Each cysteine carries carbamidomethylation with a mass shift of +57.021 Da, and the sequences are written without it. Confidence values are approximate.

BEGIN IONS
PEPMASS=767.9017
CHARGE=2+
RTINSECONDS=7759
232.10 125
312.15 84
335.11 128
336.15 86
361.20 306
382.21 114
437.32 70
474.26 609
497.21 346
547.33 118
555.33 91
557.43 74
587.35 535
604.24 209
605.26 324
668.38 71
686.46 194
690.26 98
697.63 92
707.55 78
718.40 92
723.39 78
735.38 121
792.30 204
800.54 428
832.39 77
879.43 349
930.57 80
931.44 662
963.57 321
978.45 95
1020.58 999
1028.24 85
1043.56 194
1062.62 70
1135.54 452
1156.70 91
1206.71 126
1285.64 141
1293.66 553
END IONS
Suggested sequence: QLSADGYNVILEGR, probability 0.99
Mods: none | Formula: C66H107N19O23 | Calculated mass: 1533.7787 Da | Precursor error: +6.6 ppm | Bond coverage: 11 of 13 | Neutral mass: 1533.789 Da
Identified fragments:
232.10	y2
361.20	y3
474.26	y4
587.35	y5
686.46	y6
800.54	y7
963.57	y8
1020.58	y9
1135.54	y10
1206.71	y11
604.24	y11++
1293.66	y12
735.38	b7
668.38	y6-H2O
312.15	b3-NH3
382.21	b4-H2O
497.21	b5-H2O
555.33	b6-NH3
718.40	b7-NH3
832.39	b8-NH3
930.57	b9-H2O
931.44	b9-NH3
1043.56	b10-H2O
1156.70	b11-H2O
1285.64	b12-H2O

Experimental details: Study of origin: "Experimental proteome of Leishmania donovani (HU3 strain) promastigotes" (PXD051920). Organism(s): Leishmania donovani. Recorded for this sample: strain: HU3; material: promastigote cells; time: mid-logarithmic growth phase; medium: RPMI with 10% fetal bovine serum and hemin. Digested with trypsin. Mass spectrometer: LTQ Orbitrap Velos. Expect fragment mass errors of up to 0.5 m/z.